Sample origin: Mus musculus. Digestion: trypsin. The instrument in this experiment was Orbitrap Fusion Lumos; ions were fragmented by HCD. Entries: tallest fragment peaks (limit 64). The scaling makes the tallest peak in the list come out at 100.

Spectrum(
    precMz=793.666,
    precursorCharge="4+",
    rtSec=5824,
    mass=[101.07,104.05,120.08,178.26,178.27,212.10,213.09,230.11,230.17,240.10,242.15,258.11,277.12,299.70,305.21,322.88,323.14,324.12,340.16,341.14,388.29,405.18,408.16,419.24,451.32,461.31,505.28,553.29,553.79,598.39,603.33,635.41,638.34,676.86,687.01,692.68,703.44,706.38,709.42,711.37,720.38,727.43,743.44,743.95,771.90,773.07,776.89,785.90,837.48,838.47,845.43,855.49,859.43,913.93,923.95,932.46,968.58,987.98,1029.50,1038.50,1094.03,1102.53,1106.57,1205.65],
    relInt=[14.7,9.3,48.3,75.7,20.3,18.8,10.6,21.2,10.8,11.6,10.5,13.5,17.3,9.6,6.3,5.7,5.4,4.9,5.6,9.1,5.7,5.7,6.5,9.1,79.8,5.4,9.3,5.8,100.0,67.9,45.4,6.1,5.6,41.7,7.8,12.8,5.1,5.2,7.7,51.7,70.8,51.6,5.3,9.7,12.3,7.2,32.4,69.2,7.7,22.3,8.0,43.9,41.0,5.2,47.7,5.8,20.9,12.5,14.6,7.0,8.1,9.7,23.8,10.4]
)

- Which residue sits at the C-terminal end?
  Lysine, written K.

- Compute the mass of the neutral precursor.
  3170.635 Da [(m/z − 1.00728) × 4].

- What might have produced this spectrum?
  [+304.2071]-RIEGGSSN[+0.9840]VFSMFEQTQIQEFK[+304.2071] (95%)

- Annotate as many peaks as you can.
  553.79 [b8++] | 451.32 [y1] | 720.38 [b11++] | 785.90 [b12++] | 598.39 [y2] | 711.37 [b11-H2O++] | 727.43 [y3] | 120.08 [Imm-F] | 923.95 [b14++] | 603.33 [b9++] | 855.49 [y4] | 676.86 [b10++] | 859.43 [b13++] | 776.89 [b12-H2O++] | 1106.57 [b8] | 838.47 [y4-NH3] | 230.11 [int. QT] | 968.58 [y5] | 212.10 [int. QT-H2O] | 277.12 [int. FE] | 101.07 [Imm-Q] | 1029.50 [b16-H2O++] | 258.11 [int. EQ] | 987.98 [b15++] | 240.10 [int. EQ-H2O] | 242.15 [int. QI] | 1205.65 [b9] | 1102.53 [b17++] | 299.70 [y2++] | 104.05 [Imm-M] | 419.24 [y4-H2O++] | 1094.03 [b17-NH3++] | 709.42 [y3-H2O] | 837.48 [y4-H2O] | 1038.50 [b16++] | 408.16 [int. MFE] | 305.21 [intact tag] | 405.18 [int. FEQ] | 461.31 [b1] | 743.44 [b4-NH3] | 703.44 [b3]

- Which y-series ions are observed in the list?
  y1, y2, y3, y4 and y5.

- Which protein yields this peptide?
  Myosin regulatory light chain 2, ventricular/cardiac muscle isoform (Myl2, P51667), residues 9 to 30; number of other genes with the same peptide: 1.